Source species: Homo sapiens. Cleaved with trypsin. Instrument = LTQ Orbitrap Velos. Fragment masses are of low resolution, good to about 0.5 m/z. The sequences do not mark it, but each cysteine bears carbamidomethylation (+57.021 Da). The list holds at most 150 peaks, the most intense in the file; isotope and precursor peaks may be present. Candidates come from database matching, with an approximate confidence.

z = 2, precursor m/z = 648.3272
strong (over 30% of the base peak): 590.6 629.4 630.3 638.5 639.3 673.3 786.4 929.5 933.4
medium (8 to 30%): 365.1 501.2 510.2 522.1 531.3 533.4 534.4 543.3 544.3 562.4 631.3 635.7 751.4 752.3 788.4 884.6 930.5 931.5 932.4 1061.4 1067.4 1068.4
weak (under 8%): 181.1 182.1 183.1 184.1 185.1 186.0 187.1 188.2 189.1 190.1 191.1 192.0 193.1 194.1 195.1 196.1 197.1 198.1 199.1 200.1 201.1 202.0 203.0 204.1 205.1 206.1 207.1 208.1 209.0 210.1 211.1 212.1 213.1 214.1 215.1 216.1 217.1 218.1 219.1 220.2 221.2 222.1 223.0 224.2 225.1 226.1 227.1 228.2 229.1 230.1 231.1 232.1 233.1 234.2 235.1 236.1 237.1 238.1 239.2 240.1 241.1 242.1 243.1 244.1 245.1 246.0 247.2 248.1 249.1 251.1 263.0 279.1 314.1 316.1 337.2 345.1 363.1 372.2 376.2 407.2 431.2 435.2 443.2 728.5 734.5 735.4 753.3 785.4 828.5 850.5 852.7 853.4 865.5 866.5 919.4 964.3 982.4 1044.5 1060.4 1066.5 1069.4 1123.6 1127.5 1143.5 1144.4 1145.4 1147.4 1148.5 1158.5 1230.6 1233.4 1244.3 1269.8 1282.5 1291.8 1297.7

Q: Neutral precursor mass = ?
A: The calculation (m/z − 1.00728) × 2 returns 1294.640 Da.

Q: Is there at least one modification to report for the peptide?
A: Yes, the peptide has a SILAC label on K10.

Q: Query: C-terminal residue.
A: Lysine, symbol K.

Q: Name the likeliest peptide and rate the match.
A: FSQFLETEYK[+4.0251]
Estimated probability: 99%

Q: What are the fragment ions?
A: 207.1: a2+, 235.1: b2+, 314.1: y2+, 337.2: y5++, 345.1: b3-H2O+, 363.1: b3+, 443.2: y3+, 510.2: b4+, 531.3: y8++, 544.3: y4+, 673.3: y5+, 734.5: b6-H2O+, 735.4: b6-NH3+, 752.3: b6+, 753.3: b6+ iso1, 786.4: y6+, 853.4: b7+, 933.4: y7+, 964.3: b8-H2O+, 982.4: b8+, 1044.5: y8-NH3+, 1061.4: y8+, 1145.4: b9+, 1148.5: y9+

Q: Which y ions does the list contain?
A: y2, y3, y4, y5, y6, y7, y8 and y9.

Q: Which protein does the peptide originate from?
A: Glycogen phosphorylase, liver form (PYGL, P06737), residues 546 to 555.

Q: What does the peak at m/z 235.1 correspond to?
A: m/z 235.1: b2+, the first 2 residues (FS), charge 1+.